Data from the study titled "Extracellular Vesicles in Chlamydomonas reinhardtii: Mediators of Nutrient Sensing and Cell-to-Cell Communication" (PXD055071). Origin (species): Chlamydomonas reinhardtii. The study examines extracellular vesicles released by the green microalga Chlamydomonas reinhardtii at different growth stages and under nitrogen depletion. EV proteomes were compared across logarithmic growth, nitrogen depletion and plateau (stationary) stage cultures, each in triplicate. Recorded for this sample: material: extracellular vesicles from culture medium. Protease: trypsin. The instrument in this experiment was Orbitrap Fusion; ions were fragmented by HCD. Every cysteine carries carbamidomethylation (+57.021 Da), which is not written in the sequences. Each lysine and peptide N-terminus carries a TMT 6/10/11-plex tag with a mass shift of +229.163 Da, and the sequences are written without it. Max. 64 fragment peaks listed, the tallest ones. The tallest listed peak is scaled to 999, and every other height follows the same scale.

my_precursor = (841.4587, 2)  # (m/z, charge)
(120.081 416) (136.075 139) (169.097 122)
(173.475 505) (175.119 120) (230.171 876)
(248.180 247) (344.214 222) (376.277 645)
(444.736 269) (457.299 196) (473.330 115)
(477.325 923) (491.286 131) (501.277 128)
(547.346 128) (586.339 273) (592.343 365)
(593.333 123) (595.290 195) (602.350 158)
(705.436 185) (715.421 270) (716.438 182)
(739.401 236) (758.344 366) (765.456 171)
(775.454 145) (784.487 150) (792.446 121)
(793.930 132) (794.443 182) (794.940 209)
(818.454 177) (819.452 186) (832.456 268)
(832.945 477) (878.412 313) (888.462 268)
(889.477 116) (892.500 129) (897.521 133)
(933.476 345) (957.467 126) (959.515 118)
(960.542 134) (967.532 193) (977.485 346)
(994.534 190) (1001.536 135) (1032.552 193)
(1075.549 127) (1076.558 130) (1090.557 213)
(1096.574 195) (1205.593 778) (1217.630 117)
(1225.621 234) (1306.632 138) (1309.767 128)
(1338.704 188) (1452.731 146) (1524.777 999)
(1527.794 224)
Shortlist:
* NLEEM[+31.9898]VLDTK, probability 90%
PTMs: dioxidation on M5; Stretches of unproven order: none
Peak identities:
230.171	cleaved tag
344.214	b1
376.277	y1
457.299	b2
477.325	y2
586.339	b3
592.343	y3
705.436	y4
832.456	prec-18^2
832.945	prec-17^2
878.412	b5
967.532	y6
977.485	b6
1090.557	b7
1096.574	y7
1205.593	b8
1225.621	y8
1306.632	b9
1338.704	y9